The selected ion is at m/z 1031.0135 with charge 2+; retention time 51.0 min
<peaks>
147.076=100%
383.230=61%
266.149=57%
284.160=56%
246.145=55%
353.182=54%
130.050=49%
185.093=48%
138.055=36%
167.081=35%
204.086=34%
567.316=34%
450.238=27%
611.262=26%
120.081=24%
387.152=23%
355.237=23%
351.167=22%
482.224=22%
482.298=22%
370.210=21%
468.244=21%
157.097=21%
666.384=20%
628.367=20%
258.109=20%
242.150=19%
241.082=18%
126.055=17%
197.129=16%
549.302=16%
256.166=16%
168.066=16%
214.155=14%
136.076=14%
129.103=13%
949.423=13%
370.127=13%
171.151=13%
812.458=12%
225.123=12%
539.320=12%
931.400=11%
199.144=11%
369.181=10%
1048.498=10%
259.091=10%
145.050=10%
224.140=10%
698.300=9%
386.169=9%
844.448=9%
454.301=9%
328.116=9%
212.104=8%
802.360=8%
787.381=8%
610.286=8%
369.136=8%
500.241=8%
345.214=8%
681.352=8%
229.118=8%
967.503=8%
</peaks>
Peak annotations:
- y1 +Q, 147.076
- y2 +V, 246.145
- y3 +V, 345.214
- y6 +PSV, 628.367
- y8 +PS, 812.458
- b2 +QL, 242.150
- b3 +Q, 370.210
- b7, 802.360
- b8 +F, 949.423
- b9 +V, 1048.498
- y1-NH3, 130.050
- y2-NH3, 229.118
- b2-H2O, 224.140
- b2-NH3, 225.123
- b3-NH3, 353.182
- b4-NH3, 482.224
- b5-H2O, 610.286
- b5-NH3, 611.262
- b6-NH3, 698.300
- a2, 214.155
- int PSV-H2O, 266.149
- int PSV, 284.160
- int PSVV, 383.230
- int SNPS, 386.169
- int QEE, 387.152
- int PSPSV, 468.244
- int PSVVV, 482.298
- int PSPSVV, 567.316
- immonium F, 120.081
Best candidate: QLQEESSFVSNPSPSVVVQ - 99%
Modifications: none; Molecular formula: C89H141N23O33; Monoisotopic mass: 2060.0062 Da; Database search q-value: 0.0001; Precursor neutral mass: 2060.012 Da; Residues the ladder does not order: Q1-L2, E4-S7, S10-N11, P12-S13, P14-V16

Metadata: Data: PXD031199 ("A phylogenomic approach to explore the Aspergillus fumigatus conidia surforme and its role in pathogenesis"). Experimental condition: material: conidial surface peptides (trypsin shaving); medium: potato dextrose agar. Digestion was done with trypsin. Data were collected on Q Exactive HF.